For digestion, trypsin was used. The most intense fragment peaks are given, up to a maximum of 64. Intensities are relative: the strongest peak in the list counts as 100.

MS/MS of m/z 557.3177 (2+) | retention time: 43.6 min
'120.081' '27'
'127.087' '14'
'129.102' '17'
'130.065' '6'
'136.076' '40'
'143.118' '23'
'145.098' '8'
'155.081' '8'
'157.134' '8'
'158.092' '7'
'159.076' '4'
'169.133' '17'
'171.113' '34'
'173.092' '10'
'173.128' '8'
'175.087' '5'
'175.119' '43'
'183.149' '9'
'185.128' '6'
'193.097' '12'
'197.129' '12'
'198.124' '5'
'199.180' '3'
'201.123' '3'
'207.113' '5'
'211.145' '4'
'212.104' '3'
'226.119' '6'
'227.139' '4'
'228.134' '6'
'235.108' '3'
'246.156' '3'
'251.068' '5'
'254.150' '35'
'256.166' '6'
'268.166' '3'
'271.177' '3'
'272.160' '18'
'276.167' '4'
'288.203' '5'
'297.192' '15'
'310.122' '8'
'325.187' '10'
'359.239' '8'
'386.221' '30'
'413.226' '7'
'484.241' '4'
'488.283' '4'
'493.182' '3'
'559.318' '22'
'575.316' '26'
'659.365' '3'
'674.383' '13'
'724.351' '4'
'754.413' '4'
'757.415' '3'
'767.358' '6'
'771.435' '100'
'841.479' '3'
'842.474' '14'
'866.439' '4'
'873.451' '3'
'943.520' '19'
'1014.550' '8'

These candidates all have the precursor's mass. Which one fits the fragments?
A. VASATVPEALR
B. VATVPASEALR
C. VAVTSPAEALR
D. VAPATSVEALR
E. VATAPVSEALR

Select E (VATAPVSEALR).

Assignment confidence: 0.99
Labelled peaks: {"a2": 143.118, "internal AT-CO": 145.098, "internal AT-H2O": 155.081, "internal AL-CO": 157.134, "y1-NH3": 158.092, "internal PV-CO": 169.133, "b2": 171.113, "internal AT": 173.092, "y1": 175.119, "internal AL": 185.128, "internal PV": 197.129, "b3-H2O": 254.150, "internal APV": 268.166, "y2-NH3": 271.177, "b3": 272.160, "y2": 288.203, "b4-H2O": 325.187, "y3": 359.239, "y7^2": 386.221, "y8-NH3^2": 413.226, "internal PVSEA": 484.241, "y4": 488.283, "y5": 575.316, "y6": 674.383, "y7-NH3": 754.413, "y7": 771.435, "y8": 842.474, "y9": 943.520, "y10": 1014.550}